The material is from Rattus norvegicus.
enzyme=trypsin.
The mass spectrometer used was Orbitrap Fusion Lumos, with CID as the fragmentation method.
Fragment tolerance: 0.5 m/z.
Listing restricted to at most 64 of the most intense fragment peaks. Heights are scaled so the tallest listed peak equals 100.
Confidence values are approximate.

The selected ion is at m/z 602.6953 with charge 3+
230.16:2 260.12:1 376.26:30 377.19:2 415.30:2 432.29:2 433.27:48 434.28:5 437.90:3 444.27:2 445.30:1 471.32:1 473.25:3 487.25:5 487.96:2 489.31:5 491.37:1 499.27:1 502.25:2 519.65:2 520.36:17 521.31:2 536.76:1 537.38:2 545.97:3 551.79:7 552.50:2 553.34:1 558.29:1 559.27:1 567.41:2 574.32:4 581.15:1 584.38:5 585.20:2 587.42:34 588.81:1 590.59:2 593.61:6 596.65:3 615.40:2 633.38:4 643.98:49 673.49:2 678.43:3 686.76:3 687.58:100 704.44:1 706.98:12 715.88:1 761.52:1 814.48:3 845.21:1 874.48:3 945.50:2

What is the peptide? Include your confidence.
(+229.16)-EFALAIVEALSGK(+229.16), firm, 99%

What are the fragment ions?
mz,ion
376.26,y1 +K(+229.16)
433.27,y2 +G
520.36,y3 +S
633.38,y4 +L
874.48,b6
437.90,b6++
487.25,b7++ +V
551.79,b8++ +E
587.42,b9++ +A
643.98,b10++ +L
687.58,b11++ +S
415.30,y2-H2O
678.43,b11-H2O++
706.98,b12-H2O++
377.19,y1 M+1
434.28,y2 M+1
521.31,y3 M+1